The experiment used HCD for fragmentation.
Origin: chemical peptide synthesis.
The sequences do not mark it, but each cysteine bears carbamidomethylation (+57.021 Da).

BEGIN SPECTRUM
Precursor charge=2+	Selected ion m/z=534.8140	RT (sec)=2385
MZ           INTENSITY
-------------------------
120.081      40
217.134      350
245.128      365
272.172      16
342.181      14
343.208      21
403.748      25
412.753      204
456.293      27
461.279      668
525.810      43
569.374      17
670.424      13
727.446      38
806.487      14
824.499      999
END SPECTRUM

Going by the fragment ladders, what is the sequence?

Neutral precursor mass: 1067.613 Da, from m/z 534.8140 at charge 2+.

y series, reading in from the C-terminus, initial value water plus a proton (19.018):
y2 272.172: +253.154 = a gap that fits P + R (order open)
y3 343.208: +71.036 = A
y4 456.293: +113.085 = L/I
y5 569.374: +113.081 = L/I
y6 670.424: +101.050 = T
y7 727.446: +57.022 = G
y8 824.499: +97.053 = P
Mass difference, last y ion to MH+: 244.12 = a gap that fits F + P, or L/I + M (order open)

Series: b; read from: N-terminus; start: a proton (1.007):
b2 245.128: +244.121 = a gap that fits F + P, or L/I + M (order open)
b3 342.181: +97.053 = P

So far the sequence reads <244.121>PGTLLA<253.154>, with masses in place of the unread parts. Read L as L or I.

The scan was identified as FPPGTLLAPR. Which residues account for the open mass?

FP weighs 244.121, for the gap of 244.121.
PR weighs 253.154, for the gap of 253.154.
Peptide mass: 1067.613 Da (calculated).

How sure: high
Assigned peaks:
- Imm-F, 120.081
- a2, 217.134
- b2, 245.128
- y2, 272.172
- b3, 342.181
- y3, 343.208
- y8-H2O^2, 403.748
- y8^2, 412.753
- y4, 456.293
- y9^2, 461.279
- p-H2O^2, 525.810
- y5, 569.374
- y6, 670.424
- y7, 727.446
- y8-H2O, 806.487
- y8, 824.499